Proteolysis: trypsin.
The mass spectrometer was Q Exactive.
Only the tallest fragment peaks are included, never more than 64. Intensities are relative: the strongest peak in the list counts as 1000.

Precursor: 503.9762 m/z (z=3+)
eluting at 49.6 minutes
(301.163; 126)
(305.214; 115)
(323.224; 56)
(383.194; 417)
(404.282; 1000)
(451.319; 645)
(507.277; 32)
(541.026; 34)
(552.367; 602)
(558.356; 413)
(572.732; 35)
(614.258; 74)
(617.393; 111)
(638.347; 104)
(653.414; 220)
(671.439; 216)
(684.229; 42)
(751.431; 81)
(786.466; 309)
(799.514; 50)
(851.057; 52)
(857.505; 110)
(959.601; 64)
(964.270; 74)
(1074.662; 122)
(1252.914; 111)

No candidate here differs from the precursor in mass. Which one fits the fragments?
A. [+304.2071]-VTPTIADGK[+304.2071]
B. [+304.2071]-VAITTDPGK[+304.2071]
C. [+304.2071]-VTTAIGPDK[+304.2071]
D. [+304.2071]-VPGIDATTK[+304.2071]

Choice D ([+304.2071]-VPGIDATTK[+304.2071]).

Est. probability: 0.99
Ions assigned:
ion	m/z
cleaved tag	305.214
PGID internal	383.194
b1+	404.282
y1+	451.319
y2+	552.367
b3+	558.356
y3+	653.414
b4+	671.439
b5+	786.466
b6+	857.505